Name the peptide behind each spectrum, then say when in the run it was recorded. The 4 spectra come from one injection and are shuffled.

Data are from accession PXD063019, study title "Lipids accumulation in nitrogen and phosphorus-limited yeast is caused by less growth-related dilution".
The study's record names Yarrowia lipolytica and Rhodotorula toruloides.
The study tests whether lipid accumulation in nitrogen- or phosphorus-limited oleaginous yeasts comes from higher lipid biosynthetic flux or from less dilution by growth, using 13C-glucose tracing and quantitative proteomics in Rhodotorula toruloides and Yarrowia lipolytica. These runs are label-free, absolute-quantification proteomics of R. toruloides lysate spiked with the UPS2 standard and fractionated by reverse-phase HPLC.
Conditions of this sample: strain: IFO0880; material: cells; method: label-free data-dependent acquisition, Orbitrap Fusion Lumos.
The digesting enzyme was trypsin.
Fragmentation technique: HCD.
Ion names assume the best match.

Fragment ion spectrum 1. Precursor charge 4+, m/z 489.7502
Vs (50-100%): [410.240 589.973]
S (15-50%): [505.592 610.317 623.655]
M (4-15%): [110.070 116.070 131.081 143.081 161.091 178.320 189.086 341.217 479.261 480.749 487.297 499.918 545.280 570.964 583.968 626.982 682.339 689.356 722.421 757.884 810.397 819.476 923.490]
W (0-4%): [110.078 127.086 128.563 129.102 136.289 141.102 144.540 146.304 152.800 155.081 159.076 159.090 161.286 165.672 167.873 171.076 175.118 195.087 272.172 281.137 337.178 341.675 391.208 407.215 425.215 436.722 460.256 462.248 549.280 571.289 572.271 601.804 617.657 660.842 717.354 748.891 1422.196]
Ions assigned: 175.118 -> y1; 545.280 -> y4; 682.339 -> y5; 341.675 -> y5^2+; 810.397 -> y6; 923.490 -> y7; 462.248 -> y7^2+; 610.317 -> y10^2+; 407.215 -> y10^3+; 660.842 -> y11^2+; 689.356 -> y12^2+; 757.884 -> y13^2+; 505.592 -> y13^3+; 570.964 -> y15^3+; 589.973 -> y16^3+; 623.655 -> y17^3+; 189.086 -> b2; 601.804 -> y10-NH3^2+; 171.076 -> b2-H2O; 161.091 -> a2; 127.086 -> int(GP-CO); 131.081 -> int(TG-CO); 155.081 -> int(GP); 159.076 -> int(TG); 195.087 -> int(HG); 391.208 -> int(GPVH); 410.240 -> int(PAQL); 110.070 -> imm(H)
Peptide candidates:
1. STGPVHGTPAQLQHQNQR (firm)
Retention time: 21.0 min

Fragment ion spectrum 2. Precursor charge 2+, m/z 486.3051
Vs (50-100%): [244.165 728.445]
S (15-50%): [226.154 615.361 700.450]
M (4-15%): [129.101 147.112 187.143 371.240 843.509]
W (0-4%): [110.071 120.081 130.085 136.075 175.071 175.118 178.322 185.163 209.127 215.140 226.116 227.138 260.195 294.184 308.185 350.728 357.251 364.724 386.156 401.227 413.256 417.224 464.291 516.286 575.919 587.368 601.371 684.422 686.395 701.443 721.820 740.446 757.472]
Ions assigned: 147.112 -> y1; 244.165 -> y2; 357.251 -> y3; 601.371 -> y5; 757.472 -> y6; 215.140 -> b2; 371.240 -> b3; 615.361 -> b5; 308.185 -> b5^2+; 728.445 -> b6; 364.724 -> b6^2+; 413.256 -> b7^2+; 129.101 -> y1-H2O; 130.085 -> y1-NH3; 226.154 -> y2-H2O; 227.138 -> y2-NH3; 740.446 -> y6-NH3; 187.143 -> a2; 587.368 -> a5; 700.450 -> a6; 401.227 -> int(RPF); 120.081 -> imm(F)
Peptide candidates:
1. TIRPFIPK (firm)
Retention time: 41.1 min

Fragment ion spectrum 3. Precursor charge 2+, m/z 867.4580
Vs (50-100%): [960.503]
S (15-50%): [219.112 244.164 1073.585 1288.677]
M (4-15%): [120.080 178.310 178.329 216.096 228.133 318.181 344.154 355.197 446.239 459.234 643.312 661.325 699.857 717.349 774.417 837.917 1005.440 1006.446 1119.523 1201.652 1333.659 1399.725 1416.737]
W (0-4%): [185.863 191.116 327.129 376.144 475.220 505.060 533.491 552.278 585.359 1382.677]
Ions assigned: 244.164 -> y2; 585.359 -> y5; 960.503 -> y8; 1073.585 -> y9; 1201.652 -> y10; 1288.677 -> y11; 1416.737 -> y12; 219.112 -> b2; 318.181 -> b3; 446.239 -> b4; 661.325 -> b6; 774.417 -> b7; 355.197 -> y3-H2O; 191.116 -> a2; 216.096 -> int(QS); 228.133 -> int(VQ); 344.154 -> int(QSQ); 475.220 -> int(PYDV); 717.349 -> int(PYDVLE); 120.080 -> imm(F)
Peptide candidates:
1. FAVQSQIPYDVLEPK (firm)
Retention time: 74.9 min

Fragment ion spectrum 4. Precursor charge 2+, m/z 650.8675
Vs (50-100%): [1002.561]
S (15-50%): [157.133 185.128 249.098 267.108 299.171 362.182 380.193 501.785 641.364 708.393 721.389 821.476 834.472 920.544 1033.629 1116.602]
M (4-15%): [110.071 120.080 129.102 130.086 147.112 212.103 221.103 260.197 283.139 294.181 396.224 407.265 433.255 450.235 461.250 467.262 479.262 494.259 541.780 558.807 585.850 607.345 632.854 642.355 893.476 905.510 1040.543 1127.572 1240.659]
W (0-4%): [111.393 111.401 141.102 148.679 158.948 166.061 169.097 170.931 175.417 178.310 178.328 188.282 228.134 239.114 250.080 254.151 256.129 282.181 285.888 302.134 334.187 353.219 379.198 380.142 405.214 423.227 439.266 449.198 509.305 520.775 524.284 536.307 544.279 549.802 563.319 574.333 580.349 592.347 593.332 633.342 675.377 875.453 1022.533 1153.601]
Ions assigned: 147.112 -> y1; 294.181 -> y2; 423.227 -> y3; 494.259 -> y4; 593.332 -> y5; 721.389 -> y7; 834.472 -> y8; 905.510 -> y9; 1002.561 -> y10; 501.785 -> y10^2+; 1116.602 -> y11; 558.807 -> y11^2+; 185.128 -> b2; 299.171 -> b3; 396.224 -> b4; 467.262 -> b5; 580.349 -> b6; 129.102 -> y1-H2O; 130.086 -> y1-NH3; 405.214 -> y3-H2O; 549.802 -> y11-H2O^2+; 379.198 -> b4-NH3; 450.235 -> b5-NH3; 563.319 -> b6-NH3; 157.133 -> a2; 439.266 -> a5; 642.355 -> precursor-NH3^2+; 141.102 -> int(PA-CO); 169.097 -> int(PA); 212.103 -> int(NP); 228.134 -> int(LN); 282.181 -> int(PAL); 283.139 -> int(NPA); 353.219 -> int(PALA); 509.305 -> int(PALAGV); 120.080 -> imm(F)
Peptide candidates:
1. ALNPALAGVAEFK (firm)
Another precursor seems to contribute: EHLVLTAEFLK/2 at m/z 650.37, with 260.197 -> y2; 267.108 -> b2; 380.193 -> b3; 407.265 -> y3; 479.262 -> b4; 536.307 -> y4; 592.347 -> b5; 607.345 -> y5; 708.393 -> y6; 821.476 -> y7; 893.476 -> b8; 920.544 -> y8; 1033.629 -> y9; 1040.543 -> b9
Retention time: 66.3 min